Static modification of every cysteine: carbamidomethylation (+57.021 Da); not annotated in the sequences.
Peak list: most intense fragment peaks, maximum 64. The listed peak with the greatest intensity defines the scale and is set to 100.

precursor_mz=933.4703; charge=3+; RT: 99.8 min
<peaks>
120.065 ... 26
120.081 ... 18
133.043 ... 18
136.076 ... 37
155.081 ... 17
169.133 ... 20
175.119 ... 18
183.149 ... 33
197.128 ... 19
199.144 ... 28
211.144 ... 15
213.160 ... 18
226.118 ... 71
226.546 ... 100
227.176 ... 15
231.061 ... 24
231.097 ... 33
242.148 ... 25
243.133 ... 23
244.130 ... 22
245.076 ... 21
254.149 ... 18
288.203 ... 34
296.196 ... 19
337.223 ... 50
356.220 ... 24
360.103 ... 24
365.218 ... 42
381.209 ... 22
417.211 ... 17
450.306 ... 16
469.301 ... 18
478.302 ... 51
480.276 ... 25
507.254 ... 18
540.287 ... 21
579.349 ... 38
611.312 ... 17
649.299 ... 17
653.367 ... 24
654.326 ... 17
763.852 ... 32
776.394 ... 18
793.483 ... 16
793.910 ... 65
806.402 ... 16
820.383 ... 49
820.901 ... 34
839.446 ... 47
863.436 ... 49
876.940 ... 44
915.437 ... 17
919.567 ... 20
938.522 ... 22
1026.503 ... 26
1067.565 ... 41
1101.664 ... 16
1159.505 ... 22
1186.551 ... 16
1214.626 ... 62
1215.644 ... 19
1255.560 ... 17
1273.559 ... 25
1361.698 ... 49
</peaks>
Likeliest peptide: LGLHEGAGQYCSPVGLIILELVDDET
Probability: 90%
Mods: only the fixed ones
Chemical formula: C123H196N30O42S
Calculated monoisotopic mass: 2797.3844 Da
Error: +1.7 ppm
Explained intensity: 22%
Bond coverage: 6 of 25
Measured neutral mass: 2797.389 Da
Peak assignments: 120.065 is y1+; 863.436 is b9+; 1026.503 is b10+; 1273.559 is b12+; 763.852 is b15++; 876.940 is b17++; 231.097 is y2-H2O+; 915.437 is y8-H2O+; 1255.560 is b12-H2O+; 254.149 is PVG internal; 356.220 is ILE internal; 360.103 is DDE internal; 469.301 is IILE internal; 133.043 is Imm-C(cam); 136.076 is Imm-Y

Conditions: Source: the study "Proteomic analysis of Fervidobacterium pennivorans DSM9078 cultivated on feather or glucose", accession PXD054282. The analysed material came from Fervidobacterium pennivorans DSM 9078. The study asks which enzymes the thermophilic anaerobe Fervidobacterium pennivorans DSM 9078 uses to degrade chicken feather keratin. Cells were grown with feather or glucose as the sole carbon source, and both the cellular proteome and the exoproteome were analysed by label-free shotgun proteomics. The peptides come from proteins digested with trypsin. Instrument for these spectra: Orbitrap Exploris 480.